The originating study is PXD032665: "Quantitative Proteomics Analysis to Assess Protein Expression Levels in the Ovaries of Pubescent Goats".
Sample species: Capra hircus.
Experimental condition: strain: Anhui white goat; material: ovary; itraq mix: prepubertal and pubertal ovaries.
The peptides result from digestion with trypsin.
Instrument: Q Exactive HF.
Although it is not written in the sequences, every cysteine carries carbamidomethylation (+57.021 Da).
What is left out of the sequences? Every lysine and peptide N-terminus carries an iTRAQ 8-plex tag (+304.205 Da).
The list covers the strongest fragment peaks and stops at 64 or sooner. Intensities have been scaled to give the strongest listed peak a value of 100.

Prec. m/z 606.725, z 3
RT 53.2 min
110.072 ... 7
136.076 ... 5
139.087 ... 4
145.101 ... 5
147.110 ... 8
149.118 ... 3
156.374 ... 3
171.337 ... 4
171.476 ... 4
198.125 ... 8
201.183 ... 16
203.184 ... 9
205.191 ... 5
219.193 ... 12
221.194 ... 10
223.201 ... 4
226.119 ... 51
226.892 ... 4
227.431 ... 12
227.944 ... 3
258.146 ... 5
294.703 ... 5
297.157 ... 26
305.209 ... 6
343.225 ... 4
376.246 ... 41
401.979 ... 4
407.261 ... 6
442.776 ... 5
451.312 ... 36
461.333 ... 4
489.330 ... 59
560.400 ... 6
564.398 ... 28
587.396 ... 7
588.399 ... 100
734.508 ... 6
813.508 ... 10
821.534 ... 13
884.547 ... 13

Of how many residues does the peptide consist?
Length: 12 residues.

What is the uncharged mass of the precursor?
Computed: 1817.153 Da. Method: (m/z − 1.00728) × 3.

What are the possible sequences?
- AIVPQALSGIIK - 0.99

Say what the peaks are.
{"y1": 451.312, "y2": 564.398, "y4": 734.508, "y5": 821.534, "b1": 376.246, "b2": 489.330, "b3": 588.399, "b5": 813.508, "b6": 884.547, "a2": 461.333, "a3": 560.400, "int. PQ": 226.119, "whole tag": 305.209}

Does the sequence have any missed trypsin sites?
Missed sites: 0.

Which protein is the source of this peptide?
[histone H3]-dimethyl-L-lysine(36) demethylase (KDM2A, A0A452F6V9), residues 946 to 957; it is shared, with other genes numbering 2.

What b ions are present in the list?
b1, b2, b3, b5 and b6.